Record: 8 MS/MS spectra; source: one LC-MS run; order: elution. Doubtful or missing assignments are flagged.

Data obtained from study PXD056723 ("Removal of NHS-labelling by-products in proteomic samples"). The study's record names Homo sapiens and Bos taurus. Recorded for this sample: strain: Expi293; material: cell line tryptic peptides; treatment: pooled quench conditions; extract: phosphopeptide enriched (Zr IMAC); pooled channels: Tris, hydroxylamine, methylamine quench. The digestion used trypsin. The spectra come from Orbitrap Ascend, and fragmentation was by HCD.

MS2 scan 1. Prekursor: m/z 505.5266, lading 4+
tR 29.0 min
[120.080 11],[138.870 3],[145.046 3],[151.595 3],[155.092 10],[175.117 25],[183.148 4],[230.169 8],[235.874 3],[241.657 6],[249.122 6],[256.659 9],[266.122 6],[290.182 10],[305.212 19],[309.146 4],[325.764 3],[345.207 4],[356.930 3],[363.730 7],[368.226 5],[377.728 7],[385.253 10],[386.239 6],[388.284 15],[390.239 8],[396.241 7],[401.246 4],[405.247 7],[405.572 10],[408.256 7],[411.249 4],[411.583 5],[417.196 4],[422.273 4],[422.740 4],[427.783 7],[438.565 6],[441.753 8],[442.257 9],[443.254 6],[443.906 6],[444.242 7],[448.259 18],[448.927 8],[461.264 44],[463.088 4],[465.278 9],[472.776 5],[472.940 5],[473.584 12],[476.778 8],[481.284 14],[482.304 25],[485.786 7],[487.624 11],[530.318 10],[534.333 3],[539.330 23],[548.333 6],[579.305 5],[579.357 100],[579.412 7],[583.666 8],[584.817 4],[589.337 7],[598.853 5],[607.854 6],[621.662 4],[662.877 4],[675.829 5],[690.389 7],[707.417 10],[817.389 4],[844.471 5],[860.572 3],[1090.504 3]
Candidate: [TMTpro]-SS[Phospho]PSK[TMTpro]HQPPPIR (prob. 0.65); or [TMTpro]-S[Phospho]SPSK[TMTpro]HQPPPIR (prob. 0.30)
Same sequence; the site is what is uncertain.
Ions assigned, taking the likeliest candidate: y1 = 175.117; y3 = 385.253; y4 = 482.304; y4++ = 241.657; y5 = 579.357; y5++ = 290.182; y6 = 707.417; y7 = 844.471; y7++ = 422.740; y10+++ = 487.624; y3-NH3 = 368.226; y4-NH3 = 465.278; y6-NH3 = 690.389; b2-H3PO4 = 461.264; b5-H3PO4++ = 539.330; b5-H2O++ = 579.305; b6-H3PO4++ = 607.854; int HQ = 266.122; int PPPI = 405.247; tag ion = 305.212

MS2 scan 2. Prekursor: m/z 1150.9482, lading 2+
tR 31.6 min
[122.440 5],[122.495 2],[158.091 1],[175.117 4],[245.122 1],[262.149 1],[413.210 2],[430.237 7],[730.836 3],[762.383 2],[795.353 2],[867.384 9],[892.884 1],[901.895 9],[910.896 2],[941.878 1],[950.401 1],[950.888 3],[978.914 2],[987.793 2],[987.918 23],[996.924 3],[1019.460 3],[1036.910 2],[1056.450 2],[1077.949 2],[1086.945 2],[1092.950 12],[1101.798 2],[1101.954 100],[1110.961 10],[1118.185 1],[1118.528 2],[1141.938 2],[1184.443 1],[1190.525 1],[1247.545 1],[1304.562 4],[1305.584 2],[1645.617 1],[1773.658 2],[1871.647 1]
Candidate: [Acetyl]-ADGDS[Phospho]GSERGGGGGPC[Carbamidomethyl]GFQPASR (prob. 0.95)
Ions assigned: y1 = 175.117; y2 = 262.149; y4 = 430.237; y7 = 762.383; y9 = 1019.460; y12 = 1190.525; y13 = 1247.545; y14 = 1304.562; y15++ = 730.836; y16++ = 795.353; y18++ = 867.384; y19++ = 950.888; y21++ = 1036.910; b19 = 1871.647; y1-NH3 = 158.091; y2-NH3 = 245.122; y4-NH3 = 413.210; y19-H3PO4++ = 901.895; y19-H2O++ = 941.878; y21-H3PO4++ = 987.918; b14-H3PO4 = 1184.443; b18-H3PO4 = 1645.617; b19-H3PO4 = 1773.658; precursor-H3PO4++ = 1101.954; precursor-H2O++ = 1141.938

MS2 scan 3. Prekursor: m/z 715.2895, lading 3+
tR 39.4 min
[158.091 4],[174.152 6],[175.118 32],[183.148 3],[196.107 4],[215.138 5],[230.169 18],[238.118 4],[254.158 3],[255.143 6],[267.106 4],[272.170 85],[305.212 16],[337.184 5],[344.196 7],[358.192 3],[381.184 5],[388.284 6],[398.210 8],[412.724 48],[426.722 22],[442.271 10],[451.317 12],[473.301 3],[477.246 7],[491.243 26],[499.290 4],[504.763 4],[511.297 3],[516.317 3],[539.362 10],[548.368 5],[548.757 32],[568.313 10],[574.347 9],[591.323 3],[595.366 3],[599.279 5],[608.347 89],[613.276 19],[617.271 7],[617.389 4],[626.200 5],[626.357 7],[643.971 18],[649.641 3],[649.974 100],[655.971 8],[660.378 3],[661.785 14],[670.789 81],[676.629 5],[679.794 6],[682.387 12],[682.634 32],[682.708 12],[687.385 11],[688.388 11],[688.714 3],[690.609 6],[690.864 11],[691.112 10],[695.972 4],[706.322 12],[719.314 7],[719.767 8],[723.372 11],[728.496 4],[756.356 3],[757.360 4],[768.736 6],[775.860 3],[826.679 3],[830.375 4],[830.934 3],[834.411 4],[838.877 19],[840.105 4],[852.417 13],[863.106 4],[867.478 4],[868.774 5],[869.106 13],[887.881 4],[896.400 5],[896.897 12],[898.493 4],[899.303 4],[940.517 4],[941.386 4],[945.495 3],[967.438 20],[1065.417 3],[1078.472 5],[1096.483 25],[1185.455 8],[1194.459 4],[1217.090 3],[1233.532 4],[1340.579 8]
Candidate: [TMTpro]-HGS[Phospho]FHEDEDPIGS[Phospho]PR (prob. 0.99)
Ions assigned: y1 = 175.118; y2 = 272.170; y6 = 706.322; y9 = 1065.417; y10 = 1194.459; b1 = 442.271; b2 = 499.290; y1-NH3 = 158.091; y2-H2O = 254.158; y2-NH3 = 255.143; y4-H3PO4 = 398.210; y5-H3PO4 = 511.297; y6-H3PO4 = 608.347; y7-H3PO4 = 723.372; y8-H3PO4 = 852.417; y9-H3PO4 = 967.438; y10-H3PO4 = 1096.483; y11-H3PO4 = 1233.532; y11-H3PO4++ = 617.271; b3-H3PO4 = 568.313; b4-H3PO4++ = 358.192; b5-H3PO4++ = 426.722; b6-H3PO4++ = 491.243; b7-H3PO4++ = 548.757; b8-H3PO4++ = 613.276; b9-H3PO4 = 1340.579; b9-H3PO4++ = 670.789; b10-H3PO4++ = 719.314; b11-H3PO4++ = 775.860; precursor-H3PO4+++ = 682.634; int HE = 267.106; tag ion = 305.212

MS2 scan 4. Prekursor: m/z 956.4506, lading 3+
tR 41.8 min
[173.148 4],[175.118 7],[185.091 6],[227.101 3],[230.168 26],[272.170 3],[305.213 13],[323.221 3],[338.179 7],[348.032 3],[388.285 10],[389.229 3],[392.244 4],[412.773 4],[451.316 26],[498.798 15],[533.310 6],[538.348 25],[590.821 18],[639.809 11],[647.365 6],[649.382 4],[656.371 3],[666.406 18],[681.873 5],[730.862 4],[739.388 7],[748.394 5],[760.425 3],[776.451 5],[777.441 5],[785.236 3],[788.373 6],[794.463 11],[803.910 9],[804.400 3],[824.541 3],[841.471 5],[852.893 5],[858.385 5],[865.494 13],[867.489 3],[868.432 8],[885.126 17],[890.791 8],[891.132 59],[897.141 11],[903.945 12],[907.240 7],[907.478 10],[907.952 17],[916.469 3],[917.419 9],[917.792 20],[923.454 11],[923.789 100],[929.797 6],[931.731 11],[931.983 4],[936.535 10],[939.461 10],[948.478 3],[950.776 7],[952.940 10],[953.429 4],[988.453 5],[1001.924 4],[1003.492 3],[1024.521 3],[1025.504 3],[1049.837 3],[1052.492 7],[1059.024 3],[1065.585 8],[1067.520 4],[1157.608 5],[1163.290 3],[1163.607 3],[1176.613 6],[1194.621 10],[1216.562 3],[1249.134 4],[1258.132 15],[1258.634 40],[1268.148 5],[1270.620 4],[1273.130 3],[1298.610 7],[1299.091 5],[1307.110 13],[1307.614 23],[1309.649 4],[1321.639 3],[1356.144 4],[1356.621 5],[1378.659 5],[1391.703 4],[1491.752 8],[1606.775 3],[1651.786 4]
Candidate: [TMTpro]-SK[TMTpro]GDS[Phospho]DIS[Phospho]DEEAAQQSK[TMTpro] (prob. 0.99)
Ions assigned: y1 = 451.316; y2 = 538.348; y3 = 666.406; y4 = 794.463; y5 = 865.494; y6 = 936.535; y7 = 1065.585; y8 = 1194.621; y9 = 1309.649; b1 = 392.244; b2 = 824.541; b2++ = 412.773; b4++ = 498.798; b6++ = 639.809; b7 = 1391.703; b12++ = 1001.924; y3-NH3 = 649.382; y4-H2O = 776.451; y4-NH3 = 777.441; y8-H2O = 1176.613; y10-H3PO4 = 1378.659; y11-H3PO4 = 1491.752; y12-H3PO4 = 1606.775; b5-H3PO4++ = 533.310; b6-H3PO4++ = 590.821; b7-H3PO4++ = 647.365; b8-H3PO4++ = 730.862; b9-H3PO4++ = 788.373; b11-H3PO4++ = 917.419; b12-H3PO4++ = 952.940; b13-H3PO4++ = 988.453; b14-H3PO4++ = 1052.492; precursor-H3PO4+++ = 923.789; precursor-NH3+++ = 950.776; tag ion = 305.213

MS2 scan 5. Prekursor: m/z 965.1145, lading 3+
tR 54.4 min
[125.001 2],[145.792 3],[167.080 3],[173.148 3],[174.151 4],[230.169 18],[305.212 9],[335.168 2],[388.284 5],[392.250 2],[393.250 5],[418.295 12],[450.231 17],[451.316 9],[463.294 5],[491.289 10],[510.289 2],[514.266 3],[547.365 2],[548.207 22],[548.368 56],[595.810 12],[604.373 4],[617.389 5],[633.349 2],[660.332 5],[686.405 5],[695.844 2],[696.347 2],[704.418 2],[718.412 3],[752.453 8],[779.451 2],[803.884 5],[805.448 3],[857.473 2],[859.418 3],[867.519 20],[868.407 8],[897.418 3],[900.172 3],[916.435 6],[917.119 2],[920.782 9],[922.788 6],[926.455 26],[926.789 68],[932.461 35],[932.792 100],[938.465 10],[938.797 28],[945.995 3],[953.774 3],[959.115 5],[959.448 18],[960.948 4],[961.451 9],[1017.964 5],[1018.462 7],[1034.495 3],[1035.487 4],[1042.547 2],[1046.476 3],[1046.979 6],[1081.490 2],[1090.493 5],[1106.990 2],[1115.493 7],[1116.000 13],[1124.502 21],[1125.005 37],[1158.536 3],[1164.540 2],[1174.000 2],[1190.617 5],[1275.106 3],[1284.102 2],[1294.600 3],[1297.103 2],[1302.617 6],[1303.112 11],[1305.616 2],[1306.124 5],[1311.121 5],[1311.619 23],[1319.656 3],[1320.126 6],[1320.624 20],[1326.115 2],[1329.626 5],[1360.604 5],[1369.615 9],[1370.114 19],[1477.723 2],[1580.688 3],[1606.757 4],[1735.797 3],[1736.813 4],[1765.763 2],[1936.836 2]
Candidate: [TMTpro]-WLNSGRGDEASEEGQNGSS[Phospho]PK[TMTpro] (prob. 0.95)
Ions assigned: y1 = 451.316; y2 = 548.368; y5 = 859.418; y8 = 1158.536; b1 = 491.289; b2 = 604.373; b3 = 718.412; b4 = 805.448; b8 = 1190.617; b8++ = 595.810; b9 = 1319.656; b9++ = 660.332; b10++ = 695.844; b11 = 1477.723; b12 = 1606.757; b12++ = 803.884; b13 = 1735.797; b13++ = 868.407; b15++ = 960.948; b16++ = 1017.964; b17++ = 1046.476; y3-H3PO4 = 617.389; y4-H3PO4 = 704.418; b9-NH3 = 1302.617; b18-NH3++ = 1081.490; b19-H3PO4++ = 1124.502; a1 = 463.294; precursor-H3PO4+++ = 932.461; precursor-H2O+++ = 959.115; precursor-NH3+++ = 959.448; tag ion = 305.212; b10++ isotope = 696.347; precursor-H3PO4+++ isotope = 932.792; b15++ isotope = 961.451; b16++ isotope = 1018.462; b17++ isotope = 1046.979; b19-H3PO4++ isotope = 1125.005; b13 isotope = 1736.813

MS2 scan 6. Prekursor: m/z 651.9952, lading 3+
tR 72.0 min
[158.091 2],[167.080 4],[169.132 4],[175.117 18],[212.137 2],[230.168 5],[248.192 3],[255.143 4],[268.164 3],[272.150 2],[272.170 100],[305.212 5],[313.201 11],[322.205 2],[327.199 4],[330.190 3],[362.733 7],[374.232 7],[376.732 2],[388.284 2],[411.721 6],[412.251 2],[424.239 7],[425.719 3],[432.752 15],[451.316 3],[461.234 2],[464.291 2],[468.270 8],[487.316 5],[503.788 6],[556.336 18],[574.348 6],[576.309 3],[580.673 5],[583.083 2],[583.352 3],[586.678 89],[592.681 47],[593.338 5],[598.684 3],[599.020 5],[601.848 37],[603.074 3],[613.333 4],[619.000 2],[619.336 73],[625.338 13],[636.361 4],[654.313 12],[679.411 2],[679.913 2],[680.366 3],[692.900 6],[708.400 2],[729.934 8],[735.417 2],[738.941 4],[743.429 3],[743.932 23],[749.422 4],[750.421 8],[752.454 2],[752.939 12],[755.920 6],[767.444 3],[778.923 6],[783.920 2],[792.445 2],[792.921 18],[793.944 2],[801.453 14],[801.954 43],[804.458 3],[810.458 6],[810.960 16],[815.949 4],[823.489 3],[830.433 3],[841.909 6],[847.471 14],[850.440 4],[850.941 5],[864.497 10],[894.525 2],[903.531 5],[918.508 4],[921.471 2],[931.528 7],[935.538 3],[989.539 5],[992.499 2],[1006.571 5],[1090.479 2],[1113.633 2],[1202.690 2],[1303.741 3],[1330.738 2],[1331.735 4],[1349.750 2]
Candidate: [TMTpro]-S[Phospho]LS[Phospho]PVAAPPLREPR (prob. 0.99)
Ions assigned: y1 = 175.117; y2 = 272.170; y6 = 767.444; y7 = 864.497; y7++ = 432.752; y8 = 935.538; y8++ = 468.270; y9 = 1006.571; y9++ = 503.788; y11 = 1202.690; y11++ = 601.848; b7 = 1090.479; b12++ = 841.909; y1-NH3 = 158.091; y2-NH3 = 255.143; y6-NH3 = 750.421; y7-NH3 = 847.471; y7-NH3++ = 424.239; y8-NH3 = 918.508; y9-NH3 = 989.539; y11-NH3++ = 593.338; y12-H3PO4++ = 636.361; y13-H3PO4++ = 692.900; b2-H3PO4 = 487.316; b3-H3PO4 = 654.313; b5-H3PO4 = 850.440; b6-H3PO4 = 921.471; b7-H3PO4 = 992.499; b12-H3PO4++ = 792.921; precursor-H3PO4+++ = 619.336; int PVA = 268.164; int PPLR = 464.291; tag ion = 305.212

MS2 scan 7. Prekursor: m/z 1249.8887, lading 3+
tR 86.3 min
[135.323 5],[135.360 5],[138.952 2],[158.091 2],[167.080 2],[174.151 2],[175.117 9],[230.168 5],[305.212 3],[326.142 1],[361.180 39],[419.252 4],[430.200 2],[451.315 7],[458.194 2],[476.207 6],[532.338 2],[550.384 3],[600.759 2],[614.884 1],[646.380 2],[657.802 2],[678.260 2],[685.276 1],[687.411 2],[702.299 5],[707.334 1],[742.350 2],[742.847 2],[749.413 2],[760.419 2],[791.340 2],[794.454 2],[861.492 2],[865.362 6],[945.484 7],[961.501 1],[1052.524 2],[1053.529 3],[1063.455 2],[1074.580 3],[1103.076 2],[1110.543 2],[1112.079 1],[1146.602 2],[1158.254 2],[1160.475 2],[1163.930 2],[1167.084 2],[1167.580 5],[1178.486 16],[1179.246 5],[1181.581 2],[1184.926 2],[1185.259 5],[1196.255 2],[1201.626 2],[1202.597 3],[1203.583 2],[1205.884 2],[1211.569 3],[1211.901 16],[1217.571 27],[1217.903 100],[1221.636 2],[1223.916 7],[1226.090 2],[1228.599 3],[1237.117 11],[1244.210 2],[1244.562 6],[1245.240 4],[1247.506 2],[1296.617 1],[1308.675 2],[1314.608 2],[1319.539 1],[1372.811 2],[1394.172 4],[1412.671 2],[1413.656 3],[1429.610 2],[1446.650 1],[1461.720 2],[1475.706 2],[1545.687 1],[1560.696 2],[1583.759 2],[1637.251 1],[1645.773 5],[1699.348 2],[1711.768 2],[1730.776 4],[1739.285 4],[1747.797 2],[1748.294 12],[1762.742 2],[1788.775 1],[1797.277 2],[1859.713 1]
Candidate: [TMTpro]-NLNNSNLFSPVNRDSENLAS[Phospho]PSEYPENGER (prob. 0.85); or something unlisted (prob. 0.15)
Ions assigned: y1 = 175.117; y3 = 361.180; b1 = 419.252; b2 = 532.338; b3 = 646.380; b4 = 760.419; b6 = 961.501; b7 = 1074.580; b8 = 1221.636; b9 = 1308.675; b14++ = 945.484; b16++ = 1053.529; b17++ = 1110.543; b18++ = 1167.084; b19++ = 1202.597; b26++ = 1637.251; y1-NH3 = 158.091; y4-NH3 = 458.194; y10-NH3 = 1160.475; b20-H3PO4++ = 1237.117; precursor-NH3+++ = 1244.210; tag ion = 305.212; b18++ isotope = 1167.580

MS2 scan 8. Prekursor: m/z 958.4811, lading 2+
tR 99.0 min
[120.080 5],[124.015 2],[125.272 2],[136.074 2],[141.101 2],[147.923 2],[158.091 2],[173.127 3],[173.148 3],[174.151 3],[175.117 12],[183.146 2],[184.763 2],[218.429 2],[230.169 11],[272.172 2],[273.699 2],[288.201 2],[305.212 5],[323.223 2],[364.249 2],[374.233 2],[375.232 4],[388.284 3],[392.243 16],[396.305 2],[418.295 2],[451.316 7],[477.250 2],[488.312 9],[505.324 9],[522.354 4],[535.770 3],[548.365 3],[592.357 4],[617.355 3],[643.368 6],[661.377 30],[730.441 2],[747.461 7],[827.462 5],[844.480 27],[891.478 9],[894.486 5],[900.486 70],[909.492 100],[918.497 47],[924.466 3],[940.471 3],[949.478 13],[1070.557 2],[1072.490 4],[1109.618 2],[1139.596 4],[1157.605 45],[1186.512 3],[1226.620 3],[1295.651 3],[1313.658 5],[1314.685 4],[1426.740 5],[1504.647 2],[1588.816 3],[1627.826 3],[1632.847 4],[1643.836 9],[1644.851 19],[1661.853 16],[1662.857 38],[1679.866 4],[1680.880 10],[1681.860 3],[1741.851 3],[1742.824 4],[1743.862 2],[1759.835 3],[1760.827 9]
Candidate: [TMTpro]-SLSS[Phospho]PTDNLELSLR (prob. 0.99)
Ions assigned: y1 = 175.117; y2 = 288.201; y3 = 375.232; y4 = 488.312; y5 = 617.355; y6 = 730.441; y7 = 844.480; y10 = 1157.605; b1 = 392.243; b2 = 505.324; b3 = 592.357; b7 = 1072.490; b8 = 1186.512; b13 = 1741.851; y1-NH3 = 158.091; y7-NH3 = 827.462; y10-H2O = 1139.596; y11-H3PO4 = 1226.620; y12-H3PO4 = 1313.658; y13-H3PO4 = 1426.740; b4-H3PO4 = 661.377; a1 = 364.249; precursor-H3PO4++ = 909.492; precursor-H2O++ = 949.478; tag ion = 305.212